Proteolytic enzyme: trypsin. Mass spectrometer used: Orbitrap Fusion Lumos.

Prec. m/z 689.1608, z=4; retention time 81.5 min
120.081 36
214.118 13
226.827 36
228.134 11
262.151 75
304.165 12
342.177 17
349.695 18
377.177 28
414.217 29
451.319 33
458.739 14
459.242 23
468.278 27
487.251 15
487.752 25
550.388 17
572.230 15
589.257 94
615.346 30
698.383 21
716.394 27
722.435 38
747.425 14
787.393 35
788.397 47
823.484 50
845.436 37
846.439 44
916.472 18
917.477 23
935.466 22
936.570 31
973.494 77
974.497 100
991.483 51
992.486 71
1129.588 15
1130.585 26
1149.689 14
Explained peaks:
y1 +K[TMTpro] 451.319
b8^2 747.425
Proposed peptides:
1. [TMTpro]-IDDLK[TMTpro]GQDIIALDVQGK[TMTpro] (confidence 60%)
Precursor neutral mass: 2752.614 Da
Probably co-isolated: [TMTpro]-YFTEAGVGFVVPDDSR (3+), giving y2 262.151, y3 377.177, y5 589.257, b2 615.346, b3 716.394, y7 787.393, b4 845.436, b5 916.472, b6 973.494, y9 991.483, b8 1129.588